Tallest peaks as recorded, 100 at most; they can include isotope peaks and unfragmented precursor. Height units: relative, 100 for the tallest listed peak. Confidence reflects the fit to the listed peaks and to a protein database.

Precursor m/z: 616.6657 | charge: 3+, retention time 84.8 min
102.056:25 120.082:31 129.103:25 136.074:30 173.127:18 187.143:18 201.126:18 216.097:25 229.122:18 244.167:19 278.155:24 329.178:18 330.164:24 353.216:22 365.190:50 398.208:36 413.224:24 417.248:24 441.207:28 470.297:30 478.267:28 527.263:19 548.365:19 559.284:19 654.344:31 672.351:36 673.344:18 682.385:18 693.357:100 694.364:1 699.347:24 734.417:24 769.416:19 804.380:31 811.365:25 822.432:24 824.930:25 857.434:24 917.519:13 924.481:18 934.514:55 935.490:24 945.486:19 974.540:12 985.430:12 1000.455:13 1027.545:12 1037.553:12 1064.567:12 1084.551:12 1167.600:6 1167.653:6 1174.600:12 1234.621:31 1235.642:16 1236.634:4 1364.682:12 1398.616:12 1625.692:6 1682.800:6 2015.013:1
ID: TLQSLEIELQSQLSMK [85%] or other [15%]
Formula: C79H138N20O28S
Share of listed intensity explained: 34%
Backbone bonds with an ion: 6 of 15
Fragment matches:
m/z 102.056: immonium E
m/z 129.103: y1-H2O
m/z 187.143: a2
m/z 278.155: y2
m/z 330.164: int SLE
m/z 365.190: y3
m/z 478.267: y4
m/z 654.344: b6-H2O
m/z 672.351: b6
m/z 693.357: y6
m/z 694.364: y6 13C
m/z 804.380: y7-NH3
m/z 934.514: y8

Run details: organism=Cyprinus carpio. The sample: material: skin mucus; treatment: non-exposed control; group: non-exposed control. Peptides were produced with trypsin as the protease. The instrument in this experiment was TripleTOF 5600.